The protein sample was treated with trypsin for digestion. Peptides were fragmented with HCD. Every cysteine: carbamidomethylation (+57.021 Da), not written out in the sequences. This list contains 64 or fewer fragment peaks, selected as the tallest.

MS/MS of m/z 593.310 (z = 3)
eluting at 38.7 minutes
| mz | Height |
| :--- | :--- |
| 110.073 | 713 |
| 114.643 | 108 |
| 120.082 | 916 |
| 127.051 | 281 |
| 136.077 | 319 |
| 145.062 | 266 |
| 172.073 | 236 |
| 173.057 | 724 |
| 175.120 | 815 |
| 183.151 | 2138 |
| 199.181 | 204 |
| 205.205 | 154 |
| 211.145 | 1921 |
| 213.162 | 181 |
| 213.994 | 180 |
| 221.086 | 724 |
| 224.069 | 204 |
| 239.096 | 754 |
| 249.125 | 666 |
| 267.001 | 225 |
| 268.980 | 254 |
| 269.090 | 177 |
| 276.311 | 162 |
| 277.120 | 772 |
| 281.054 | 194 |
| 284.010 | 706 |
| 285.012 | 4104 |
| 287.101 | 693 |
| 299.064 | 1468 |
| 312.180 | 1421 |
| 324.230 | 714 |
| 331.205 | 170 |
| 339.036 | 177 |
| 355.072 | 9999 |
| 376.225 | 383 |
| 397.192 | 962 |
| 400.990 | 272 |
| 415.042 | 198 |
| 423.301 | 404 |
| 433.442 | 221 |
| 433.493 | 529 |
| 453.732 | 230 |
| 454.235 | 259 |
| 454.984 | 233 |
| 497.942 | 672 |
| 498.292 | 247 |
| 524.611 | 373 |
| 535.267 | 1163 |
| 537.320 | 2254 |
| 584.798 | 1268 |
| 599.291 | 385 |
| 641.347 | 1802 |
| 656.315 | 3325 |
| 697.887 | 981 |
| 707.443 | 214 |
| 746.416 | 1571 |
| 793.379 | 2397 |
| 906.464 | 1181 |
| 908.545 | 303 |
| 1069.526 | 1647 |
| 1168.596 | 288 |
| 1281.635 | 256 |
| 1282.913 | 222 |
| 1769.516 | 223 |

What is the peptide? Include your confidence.
1. DGNPIIVYLHGSAEHR	0.99

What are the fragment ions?
175.120,y1
312.180,y2
599.291,y5
656.315,y6
793.379,y7
397.192,y7(2+)
906.464,y8
453.732,y8(2+)
1069.526,y9
535.267,y9(2+)
1168.596,y10
584.798,y10(2+)
641.347,y11(2+)
697.887,y12(2+)
746.416,y13(2+)
497.942,y13(3+)
173.057,b2
287.101,b3
269.090,b3-H2O
145.062,a2
324.230,int PII
376.225,int IVY
423.301,int PIIV
110.073,immonium H
136.077,immonium Y
454.235,y8(2+) 13C